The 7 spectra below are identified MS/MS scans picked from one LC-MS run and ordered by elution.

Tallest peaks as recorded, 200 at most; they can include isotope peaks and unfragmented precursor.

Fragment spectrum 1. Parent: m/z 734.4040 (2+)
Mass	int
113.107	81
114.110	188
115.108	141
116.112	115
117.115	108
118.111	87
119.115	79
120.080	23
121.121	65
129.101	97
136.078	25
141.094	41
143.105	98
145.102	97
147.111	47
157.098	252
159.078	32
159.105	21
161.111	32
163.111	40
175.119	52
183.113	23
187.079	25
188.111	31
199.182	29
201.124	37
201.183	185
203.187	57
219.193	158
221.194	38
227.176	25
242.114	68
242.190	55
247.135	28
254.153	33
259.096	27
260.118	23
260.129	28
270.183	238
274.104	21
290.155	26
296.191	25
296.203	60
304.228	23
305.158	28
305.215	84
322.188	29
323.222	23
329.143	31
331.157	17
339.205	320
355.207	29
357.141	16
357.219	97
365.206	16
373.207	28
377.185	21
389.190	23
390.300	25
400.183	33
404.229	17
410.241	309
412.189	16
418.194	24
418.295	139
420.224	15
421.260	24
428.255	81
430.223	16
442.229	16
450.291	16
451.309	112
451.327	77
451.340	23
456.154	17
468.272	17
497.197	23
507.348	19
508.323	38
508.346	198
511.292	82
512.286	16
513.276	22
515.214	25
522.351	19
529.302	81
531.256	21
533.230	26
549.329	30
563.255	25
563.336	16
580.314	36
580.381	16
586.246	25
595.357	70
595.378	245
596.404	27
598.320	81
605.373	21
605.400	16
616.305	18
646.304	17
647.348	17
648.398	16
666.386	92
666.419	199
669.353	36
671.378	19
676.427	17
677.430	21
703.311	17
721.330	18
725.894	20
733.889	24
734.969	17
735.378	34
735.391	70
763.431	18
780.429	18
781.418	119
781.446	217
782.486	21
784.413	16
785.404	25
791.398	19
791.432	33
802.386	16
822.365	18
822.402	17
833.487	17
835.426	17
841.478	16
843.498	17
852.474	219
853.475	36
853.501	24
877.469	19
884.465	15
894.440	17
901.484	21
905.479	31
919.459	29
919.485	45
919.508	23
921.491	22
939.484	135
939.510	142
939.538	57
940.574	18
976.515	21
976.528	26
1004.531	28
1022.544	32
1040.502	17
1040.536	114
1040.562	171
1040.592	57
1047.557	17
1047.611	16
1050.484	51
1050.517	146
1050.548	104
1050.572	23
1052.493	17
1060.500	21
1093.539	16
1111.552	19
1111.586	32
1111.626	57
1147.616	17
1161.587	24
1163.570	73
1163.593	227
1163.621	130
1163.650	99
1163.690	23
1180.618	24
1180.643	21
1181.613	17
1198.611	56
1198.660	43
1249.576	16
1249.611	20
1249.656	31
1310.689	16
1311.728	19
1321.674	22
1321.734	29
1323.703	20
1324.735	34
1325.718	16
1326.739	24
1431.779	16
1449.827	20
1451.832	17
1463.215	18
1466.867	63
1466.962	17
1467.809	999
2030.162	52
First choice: [+304.2054]-IMQNNAAVFR (90%)
Molecular formula: C57[13C]7H106N19[15N]O17S
Precursor error: -2.5 ppm
Bond coverage: 8 of 9
Order not fixed by the main ion series: Q3-N4
Peak labels: reporter ion = 113.107; reporter ion = 114.110; reporter ion = 115.108; reporter ion = 116.112; reporter ion = 117.115; reporter ion = 118.111; reporter ion = 119.115; reporter ion = 121.121; y1 = 175.119; y2-NH3 = 305.158; cleaved tag = 305.215; y2 = 322.188; a1 = 390.300; y3-NH3 = 404.229; b1 = 418.295; y3 = 421.260; b2 = 549.329; y5 = 563.336; precursor-NH3++ = 725.894; b4 = 791.432; b5 = 905.479; y8 = 919.485; b6 = 976.528; b7 = 1047.557; y9 = 1050.517; precursor = 1467.809

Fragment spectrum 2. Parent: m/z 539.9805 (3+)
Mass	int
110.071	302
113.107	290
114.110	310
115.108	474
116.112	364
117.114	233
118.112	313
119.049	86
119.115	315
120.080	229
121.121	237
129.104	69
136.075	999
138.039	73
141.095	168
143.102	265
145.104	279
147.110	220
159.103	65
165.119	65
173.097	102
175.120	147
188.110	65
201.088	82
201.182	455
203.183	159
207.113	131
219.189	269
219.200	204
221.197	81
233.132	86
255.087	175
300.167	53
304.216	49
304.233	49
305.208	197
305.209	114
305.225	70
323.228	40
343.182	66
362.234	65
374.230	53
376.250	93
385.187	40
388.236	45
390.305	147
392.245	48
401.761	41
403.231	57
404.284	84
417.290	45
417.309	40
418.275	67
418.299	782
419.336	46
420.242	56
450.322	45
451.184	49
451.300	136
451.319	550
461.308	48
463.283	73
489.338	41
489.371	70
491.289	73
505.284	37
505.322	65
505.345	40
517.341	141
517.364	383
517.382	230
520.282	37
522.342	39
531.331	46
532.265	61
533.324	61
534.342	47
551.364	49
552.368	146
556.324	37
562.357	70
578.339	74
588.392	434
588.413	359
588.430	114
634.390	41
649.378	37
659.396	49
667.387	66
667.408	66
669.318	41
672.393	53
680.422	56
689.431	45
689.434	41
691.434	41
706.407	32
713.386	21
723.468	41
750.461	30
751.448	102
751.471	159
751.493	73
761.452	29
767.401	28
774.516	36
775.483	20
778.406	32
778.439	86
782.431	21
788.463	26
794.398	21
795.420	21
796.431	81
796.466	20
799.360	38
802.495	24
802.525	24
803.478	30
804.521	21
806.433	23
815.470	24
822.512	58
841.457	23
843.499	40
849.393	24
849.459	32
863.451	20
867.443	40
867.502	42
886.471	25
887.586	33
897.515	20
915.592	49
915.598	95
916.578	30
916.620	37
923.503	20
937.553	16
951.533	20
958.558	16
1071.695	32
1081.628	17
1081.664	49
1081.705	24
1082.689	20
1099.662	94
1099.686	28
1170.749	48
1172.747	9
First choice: [+304.2054]-LVAYAEDTK[+304.2054] (99%)
Molecular formula: C59[13C]14H120N16[15N]2O22
Precursor error: -2.4 ppm
Bond coverage: 8 of 8
Order not fixed by the main ion series: none
Peak labels: reporter ion = 113.107; reporter ion = 114.110; reporter ion = 115.108; reporter ion = 116.112; reporter ion = 117.114; reporter ion = 118.112; reporter ion = 119.115; reporter ion = 121.121; imm Y = 136.075; a1 = 390.305; b1 = 418.299; y1 = 451.319; a2 = 489.371; b2 = 517.364; y2 = 552.368; b3 = 588.392; y3-H2O = 649.378; y3 = 667.387; a4 = 723.468; b4 = 751.471; y4-H2O = 778.439; y4 = 796.431; b5 = 822.512; y5-H2O = 849.459; b6 = 951.533

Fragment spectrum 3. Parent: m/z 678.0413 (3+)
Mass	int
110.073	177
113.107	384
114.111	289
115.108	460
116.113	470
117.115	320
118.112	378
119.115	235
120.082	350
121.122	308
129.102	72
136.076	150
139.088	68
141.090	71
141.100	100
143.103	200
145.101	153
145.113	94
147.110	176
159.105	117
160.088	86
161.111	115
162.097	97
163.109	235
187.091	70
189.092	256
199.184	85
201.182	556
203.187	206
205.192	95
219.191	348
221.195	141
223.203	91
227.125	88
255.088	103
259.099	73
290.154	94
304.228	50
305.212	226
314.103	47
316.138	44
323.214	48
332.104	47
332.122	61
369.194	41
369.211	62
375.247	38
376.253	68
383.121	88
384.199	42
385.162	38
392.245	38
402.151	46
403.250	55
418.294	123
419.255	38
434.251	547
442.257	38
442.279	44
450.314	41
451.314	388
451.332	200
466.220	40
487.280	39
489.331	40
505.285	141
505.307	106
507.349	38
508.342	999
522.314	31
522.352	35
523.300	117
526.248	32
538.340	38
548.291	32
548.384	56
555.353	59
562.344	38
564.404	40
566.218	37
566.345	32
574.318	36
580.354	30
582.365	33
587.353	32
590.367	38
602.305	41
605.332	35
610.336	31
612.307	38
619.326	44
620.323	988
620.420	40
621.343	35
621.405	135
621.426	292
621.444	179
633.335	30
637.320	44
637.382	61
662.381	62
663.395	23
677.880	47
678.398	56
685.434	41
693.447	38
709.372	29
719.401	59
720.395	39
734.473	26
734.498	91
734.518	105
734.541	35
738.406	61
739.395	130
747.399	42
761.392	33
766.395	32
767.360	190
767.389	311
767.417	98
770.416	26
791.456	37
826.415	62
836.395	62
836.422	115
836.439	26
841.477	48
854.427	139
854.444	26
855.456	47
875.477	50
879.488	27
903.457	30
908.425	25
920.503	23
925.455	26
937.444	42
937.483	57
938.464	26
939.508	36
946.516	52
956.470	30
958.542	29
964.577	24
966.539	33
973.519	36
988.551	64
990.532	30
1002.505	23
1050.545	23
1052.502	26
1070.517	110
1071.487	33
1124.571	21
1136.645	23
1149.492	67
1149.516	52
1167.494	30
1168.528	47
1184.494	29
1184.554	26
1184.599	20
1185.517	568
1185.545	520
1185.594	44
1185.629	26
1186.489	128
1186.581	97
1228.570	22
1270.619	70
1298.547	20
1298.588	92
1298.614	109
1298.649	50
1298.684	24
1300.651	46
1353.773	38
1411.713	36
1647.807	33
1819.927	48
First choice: [+304.2054]-EADFSTDDIILGK[+304.2054] (99%)
Molecular formula: C76[13C]14H146N20[15N]2O30
Precursor error: +1.7 ppm
Bond coverage: 11 of 12
Order not fixed by the main ion series: T6-D7
Peak labels: reporter ion = 113.107; reporter ion = 114.111; reporter ion = 115.108; reporter ion = 116.113; reporter ion = 117.115; reporter ion = 118.112; reporter ion = 119.115; reporter ion = 121.122; cleaved tag = 305.212; b1 = 434.251; y1 = 451.314; b2-H2O = 487.280; b2 = 505.285; y2 = 508.342; b3-H2O = 602.305; b3 = 620.323; y3 = 621.426; y4 = 734.498; a4 = 739.395; b4 = 767.389; b5-H2O = 836.422; b5 = 854.427; b6-H2O = 937.444; b7-H2O = 1052.502; b7 = 1070.517; b8-H2O = 1167.494; b8 = 1185.517; a9 = 1270.619; b9 = 1298.614; b10 = 1411.713

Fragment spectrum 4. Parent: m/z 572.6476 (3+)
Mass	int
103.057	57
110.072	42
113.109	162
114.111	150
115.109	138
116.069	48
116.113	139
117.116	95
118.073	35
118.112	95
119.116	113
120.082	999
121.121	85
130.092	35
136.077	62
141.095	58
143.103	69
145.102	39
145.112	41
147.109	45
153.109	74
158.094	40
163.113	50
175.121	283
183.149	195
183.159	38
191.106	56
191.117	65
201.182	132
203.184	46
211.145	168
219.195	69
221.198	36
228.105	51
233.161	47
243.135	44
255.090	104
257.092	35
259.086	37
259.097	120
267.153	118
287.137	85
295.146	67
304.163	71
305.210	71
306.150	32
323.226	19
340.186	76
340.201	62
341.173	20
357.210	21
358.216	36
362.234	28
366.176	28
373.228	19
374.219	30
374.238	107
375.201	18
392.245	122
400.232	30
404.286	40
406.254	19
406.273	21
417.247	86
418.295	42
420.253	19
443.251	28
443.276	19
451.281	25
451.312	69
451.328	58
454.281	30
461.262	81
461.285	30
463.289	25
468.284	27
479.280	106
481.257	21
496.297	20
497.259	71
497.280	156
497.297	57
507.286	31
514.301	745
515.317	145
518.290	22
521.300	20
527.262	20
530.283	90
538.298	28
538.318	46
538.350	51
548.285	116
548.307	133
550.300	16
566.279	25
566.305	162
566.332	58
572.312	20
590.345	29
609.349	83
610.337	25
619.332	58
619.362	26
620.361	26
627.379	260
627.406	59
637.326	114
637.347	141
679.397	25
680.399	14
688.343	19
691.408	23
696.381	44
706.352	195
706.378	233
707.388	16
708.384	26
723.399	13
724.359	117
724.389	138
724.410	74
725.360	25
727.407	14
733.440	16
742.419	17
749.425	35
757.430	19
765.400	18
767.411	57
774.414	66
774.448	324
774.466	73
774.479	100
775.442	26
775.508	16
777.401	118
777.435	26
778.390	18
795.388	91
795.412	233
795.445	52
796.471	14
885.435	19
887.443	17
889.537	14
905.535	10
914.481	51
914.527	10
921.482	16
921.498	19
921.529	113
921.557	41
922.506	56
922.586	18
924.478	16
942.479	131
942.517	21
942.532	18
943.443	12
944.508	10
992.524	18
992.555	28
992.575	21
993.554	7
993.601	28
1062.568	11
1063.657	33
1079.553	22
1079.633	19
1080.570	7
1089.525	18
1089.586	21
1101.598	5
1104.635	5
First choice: [+304.2054]-SSSASAFFLPLER (99%)
Molecular formula: C71[13C]7H122N19[15N]O23
Precursor error: +0.7 ppm
Bond coverage: 12 of 12
Order not fixed by the main ion series: none
Peak labels: reporter ion = 113.109; reporter ion = 114.111; reporter ion = 115.109; reporter ion = 116.113; reporter ion = 117.116; reporter ion = 118.112; reporter ion = 119.116; reporter ion = 121.121; y1-NH3 = 158.094; y1 = 175.121; LP-CO internal = 183.149; LP internal = 211.145; LE internal = 243.135; y2-NH3 = 287.137; FF internal = 295.146; y2 = 304.163; PLE internal = 340.186; b1 = 392.245; y3 = 417.247; a2 = 451.281; y7++ = 461.262; b2 = 479.280; y4-H2O = 496.297; y4-NH3 = 497.280; y4 = 514.301; a3 = 538.318; b3-H2O = 548.307; b3 = 566.305; a4 = 609.349; y11-H2O++ = 610.337; y11++ = 619.332; y5 = 627.379; b4 = 637.347; a5 = 696.381; b5-H2O = 706.378; b5-H2O iso1 = 707.388; b5 = 724.389; y6-NH3 = 757.430; y6 = 774.448; b6-H2O = 777.401; b6 = 795.412; y7 = 921.529; b7-H2O = 924.478; b7 = 942.479; y8 = 992.555; y8 iso1 = 993.554; y9-NH3 = 1062.568

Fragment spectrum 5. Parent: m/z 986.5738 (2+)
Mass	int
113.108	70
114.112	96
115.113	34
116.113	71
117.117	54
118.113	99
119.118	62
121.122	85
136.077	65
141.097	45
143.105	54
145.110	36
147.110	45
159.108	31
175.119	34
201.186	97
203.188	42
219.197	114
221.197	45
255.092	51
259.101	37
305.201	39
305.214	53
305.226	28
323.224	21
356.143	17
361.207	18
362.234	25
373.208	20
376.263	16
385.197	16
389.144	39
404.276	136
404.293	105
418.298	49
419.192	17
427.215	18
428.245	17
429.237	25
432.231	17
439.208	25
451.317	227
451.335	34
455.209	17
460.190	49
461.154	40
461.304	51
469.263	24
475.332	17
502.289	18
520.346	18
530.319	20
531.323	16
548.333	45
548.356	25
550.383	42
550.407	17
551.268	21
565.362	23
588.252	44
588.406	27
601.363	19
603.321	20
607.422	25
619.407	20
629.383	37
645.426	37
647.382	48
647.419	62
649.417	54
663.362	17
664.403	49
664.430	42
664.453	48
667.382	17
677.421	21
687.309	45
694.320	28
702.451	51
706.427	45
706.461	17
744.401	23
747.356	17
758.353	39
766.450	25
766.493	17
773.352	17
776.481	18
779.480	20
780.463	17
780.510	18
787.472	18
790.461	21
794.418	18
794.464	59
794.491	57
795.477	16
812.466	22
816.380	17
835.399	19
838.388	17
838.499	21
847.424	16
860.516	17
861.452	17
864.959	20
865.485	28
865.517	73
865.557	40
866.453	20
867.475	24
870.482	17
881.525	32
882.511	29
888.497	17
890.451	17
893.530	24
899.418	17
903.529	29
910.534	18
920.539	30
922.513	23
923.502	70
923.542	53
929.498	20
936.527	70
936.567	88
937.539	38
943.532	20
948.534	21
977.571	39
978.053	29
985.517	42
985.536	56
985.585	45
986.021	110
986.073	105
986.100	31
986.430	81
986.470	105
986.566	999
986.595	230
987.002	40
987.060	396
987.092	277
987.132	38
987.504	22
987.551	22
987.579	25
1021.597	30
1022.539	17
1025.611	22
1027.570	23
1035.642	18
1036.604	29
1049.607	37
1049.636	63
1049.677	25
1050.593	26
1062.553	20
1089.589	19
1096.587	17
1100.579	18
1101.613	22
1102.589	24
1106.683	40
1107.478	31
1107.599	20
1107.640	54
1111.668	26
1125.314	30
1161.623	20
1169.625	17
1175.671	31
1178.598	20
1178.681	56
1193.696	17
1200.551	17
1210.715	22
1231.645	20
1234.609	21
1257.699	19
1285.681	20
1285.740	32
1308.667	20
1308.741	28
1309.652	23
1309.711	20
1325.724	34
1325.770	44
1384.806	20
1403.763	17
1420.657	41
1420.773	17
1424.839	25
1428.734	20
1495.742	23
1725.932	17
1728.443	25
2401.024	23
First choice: [+304.2054]-VGSVFAALGSDGGVK[+304.2054] (99%)
Molecular formula: C74[13C]14H146N22[15N]2O26
Precursor error: +4.1 ppm
Bond coverage: 12 of 14
Order not fixed by the main ion series: G9-S10
Peak labels: reporter ion = 113.108; reporter ion = 114.112; reporter ion = 115.113; reporter ion = 116.113; reporter ion = 117.117; reporter ion = 118.113; reporter ion = 119.118; reporter ion = 121.122; cleaved tag = 305.214; b1 = 404.276; y1 = 451.317; b2 = 461.304; a3 = 520.346; b3-H2O = 530.319; b3 = 548.333; y2 = 550.383; b4-H2O = 629.383; y11++ = 663.362; y4 = 664.430; b5 = 794.464; b6 = 865.517; y7 = 923.502; b7 = 936.527; b7 iso1 = 937.539; precursor-H2O++ = 977.571; precursor-NH3++ = 978.053; precursor++ = 986.566; precursor++ iso1 = 987.060; y8 = 1036.604; b8 = 1049.636; y9 = 1107.640; y10-NH3 = 1161.623; b10-H2O = 1175.671; y10 = 1178.681; b10 = 1193.696; y11 = 1325.724

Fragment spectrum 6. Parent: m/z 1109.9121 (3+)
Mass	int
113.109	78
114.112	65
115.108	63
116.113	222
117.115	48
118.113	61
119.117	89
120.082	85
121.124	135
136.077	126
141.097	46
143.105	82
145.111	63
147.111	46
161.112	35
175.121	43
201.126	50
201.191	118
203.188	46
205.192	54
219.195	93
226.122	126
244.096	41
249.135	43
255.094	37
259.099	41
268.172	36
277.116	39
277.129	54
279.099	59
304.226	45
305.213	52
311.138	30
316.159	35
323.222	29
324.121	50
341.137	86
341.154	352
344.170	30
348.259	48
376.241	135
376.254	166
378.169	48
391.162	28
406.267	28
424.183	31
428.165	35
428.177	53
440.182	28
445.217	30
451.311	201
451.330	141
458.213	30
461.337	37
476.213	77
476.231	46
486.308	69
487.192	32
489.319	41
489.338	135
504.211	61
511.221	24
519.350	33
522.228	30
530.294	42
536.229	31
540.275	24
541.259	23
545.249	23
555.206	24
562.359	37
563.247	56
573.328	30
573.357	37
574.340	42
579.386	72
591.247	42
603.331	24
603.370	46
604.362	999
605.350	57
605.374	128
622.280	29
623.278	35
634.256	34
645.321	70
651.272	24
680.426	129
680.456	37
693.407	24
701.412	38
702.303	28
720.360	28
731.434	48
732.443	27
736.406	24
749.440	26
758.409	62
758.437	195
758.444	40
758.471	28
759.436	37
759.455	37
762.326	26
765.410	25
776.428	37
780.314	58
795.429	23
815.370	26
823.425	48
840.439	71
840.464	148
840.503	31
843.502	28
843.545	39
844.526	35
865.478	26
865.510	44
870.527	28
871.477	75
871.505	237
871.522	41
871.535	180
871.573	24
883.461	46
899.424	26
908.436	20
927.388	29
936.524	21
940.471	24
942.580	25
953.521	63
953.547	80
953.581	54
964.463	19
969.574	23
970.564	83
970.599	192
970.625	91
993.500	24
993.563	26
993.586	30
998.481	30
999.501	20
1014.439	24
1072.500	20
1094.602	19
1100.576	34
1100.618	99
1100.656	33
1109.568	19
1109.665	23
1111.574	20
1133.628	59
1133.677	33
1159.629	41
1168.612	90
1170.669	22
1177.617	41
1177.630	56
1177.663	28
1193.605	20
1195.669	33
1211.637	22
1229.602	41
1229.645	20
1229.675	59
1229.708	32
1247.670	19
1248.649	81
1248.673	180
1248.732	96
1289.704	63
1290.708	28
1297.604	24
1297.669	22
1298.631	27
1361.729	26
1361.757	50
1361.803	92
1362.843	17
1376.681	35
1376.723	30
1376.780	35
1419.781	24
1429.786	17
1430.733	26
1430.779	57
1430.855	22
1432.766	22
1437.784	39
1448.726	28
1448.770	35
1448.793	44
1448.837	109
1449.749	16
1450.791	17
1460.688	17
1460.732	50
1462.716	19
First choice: [+304.2054]-ALDPGLVYDISPQDYFEFLC[+57.0215]TQK[+304.2054] (99%)
Molecular formula: C139[13C]14H231N33[15N]2O45S
Precursor error: +4.5 ppm
Bond coverage: 19 of 22
Order not fixed by the main ion series: P12-Y15
Peak labels: reporter ion = 113.109; reporter ion = 114.112; reporter ion = 115.108; reporter ion = 116.113; reporter ion = 117.115; reporter ion = 118.113; reporter ion = 119.117; imm Y = 136.077; cleaved tag = 305.213; a1 = 348.259; b1 = 376.254; VYD internal = 378.169; SPQD internal = 428.177; YFE internal = 440.182; y1 = 451.311; a2 = 461.337; b2 = 489.338; PQDY internal = 504.211; y2-NH3 = 562.359; y2 = 579.386; b3 = 604.362; PGLVYD internal = 645.321; y3 = 680.426; b4 = 701.412; b5 = 758.437; b5 iso1 = 759.436; y4-NH3 = 823.425; y4 = 840.464; b6 = 871.522; y5-NH3 = 936.524; y12++ = 940.471; y5 = 953.547; b7 = 970.599; y6 = 1100.618; b8 = 1133.628; y7-H2O = 1211.637; y7 = 1229.645; b9 = 1248.673; b10 = 1361.757; y8 = 1376.723; b11-H2O = 1430.779; b11 = 1448.793
Looks chimeric with: [+304.2054]-TLSSTAQTTIEIDSLYEGIDFYSPITR (3+, m/z 1109.24): y1 = 175.121; y4 = 486.308; b4 = 693.407; y6 = 736.406; b8 = 1094.602; y9 = 1111.574; b11 = 1437.784

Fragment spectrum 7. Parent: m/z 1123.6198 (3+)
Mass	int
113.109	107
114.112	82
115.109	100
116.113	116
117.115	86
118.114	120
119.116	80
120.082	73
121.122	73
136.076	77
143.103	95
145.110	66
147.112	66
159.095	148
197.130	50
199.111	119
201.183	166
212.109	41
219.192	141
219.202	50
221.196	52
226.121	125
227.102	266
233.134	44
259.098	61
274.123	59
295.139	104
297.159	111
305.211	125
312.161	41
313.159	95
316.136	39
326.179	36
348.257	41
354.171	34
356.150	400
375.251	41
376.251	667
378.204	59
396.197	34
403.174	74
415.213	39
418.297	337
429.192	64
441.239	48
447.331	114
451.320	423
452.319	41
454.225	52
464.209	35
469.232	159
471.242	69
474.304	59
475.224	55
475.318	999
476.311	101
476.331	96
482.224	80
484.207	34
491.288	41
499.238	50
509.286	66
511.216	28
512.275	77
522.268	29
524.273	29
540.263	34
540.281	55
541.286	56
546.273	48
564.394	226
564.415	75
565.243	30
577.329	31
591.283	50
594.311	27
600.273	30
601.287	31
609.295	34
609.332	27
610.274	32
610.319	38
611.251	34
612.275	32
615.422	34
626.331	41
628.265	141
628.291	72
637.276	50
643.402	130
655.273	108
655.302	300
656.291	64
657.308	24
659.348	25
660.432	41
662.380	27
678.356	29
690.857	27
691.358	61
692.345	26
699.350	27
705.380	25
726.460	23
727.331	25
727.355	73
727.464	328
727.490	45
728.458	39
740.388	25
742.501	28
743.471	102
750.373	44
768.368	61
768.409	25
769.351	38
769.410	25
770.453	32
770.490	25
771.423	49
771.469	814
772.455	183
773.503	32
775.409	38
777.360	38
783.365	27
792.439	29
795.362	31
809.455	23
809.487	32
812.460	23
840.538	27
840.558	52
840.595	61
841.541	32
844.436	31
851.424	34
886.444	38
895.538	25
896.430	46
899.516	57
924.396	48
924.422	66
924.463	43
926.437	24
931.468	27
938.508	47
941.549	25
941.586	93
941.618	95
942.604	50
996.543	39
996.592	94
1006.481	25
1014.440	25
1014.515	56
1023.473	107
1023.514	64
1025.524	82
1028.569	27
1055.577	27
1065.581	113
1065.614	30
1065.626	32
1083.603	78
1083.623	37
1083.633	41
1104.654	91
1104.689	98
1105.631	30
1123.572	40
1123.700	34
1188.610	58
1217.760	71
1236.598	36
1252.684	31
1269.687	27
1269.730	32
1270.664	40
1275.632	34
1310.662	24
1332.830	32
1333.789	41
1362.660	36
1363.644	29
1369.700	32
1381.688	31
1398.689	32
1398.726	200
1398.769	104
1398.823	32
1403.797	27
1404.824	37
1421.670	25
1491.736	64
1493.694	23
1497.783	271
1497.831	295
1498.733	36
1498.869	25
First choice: [+304.2054]-AVPAQPQSWEVPEELADLYTIYLK[+304.2054] (99%)
Molecular formula: C143[13C]14H242N34[15N]2O45
Precursor error: +6.2 ppm
Bond coverage: 17 of 23
Order not fixed by the main ion series: P3-A4, P6-Q7, P12-L15, A16-D17
Peak labels: reporter ion = 113.109; reporter ion = 114.112; reporter ion = 115.109; reporter ion = 116.113; reporter ion = 117.115; reporter ion = 118.114; reporter ion = 119.116; reporter ion = 121.122; imm Y = 136.076; imm W = 159.095; VP internal = 197.130; PE internal = 227.102; cleaved tag = 305.211; a1 = 348.257; b1 = 376.251; LYT internal = 378.204; a2 = 447.331; y1 = 451.320; y1 iso1 = 452.319; PEEL internal = 469.232; b2 = 475.318; LYTI internal = 491.288; PAQPQ internal = 522.268; PEELA internal = 540.263; y2 = 564.394; PAQPQS internal = 609.295; b4 = 643.402; y3 = 727.464; a5 = 743.471; b5 = 771.469; y4 = 840.558; y5 = 941.586; b7 = 996.592; b8-H2O = 1065.581; b8 = 1083.603; y6 = 1104.654; y7 = 1217.760; b9-NH3 = 1252.684; b9 = 1269.687; b10-NH3 = 1381.688; b10 = 1398.726; y9 = 1403.797; b11 = 1497.783; y10-H2O = 1498.869

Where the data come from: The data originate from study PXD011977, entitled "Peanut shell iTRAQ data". The sample originates from Arachis hypogaea. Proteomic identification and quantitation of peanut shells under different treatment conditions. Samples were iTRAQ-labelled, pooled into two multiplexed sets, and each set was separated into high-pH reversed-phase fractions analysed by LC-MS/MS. Enzyme: trypsin. Analysis was carried out on TripleTOF 5600.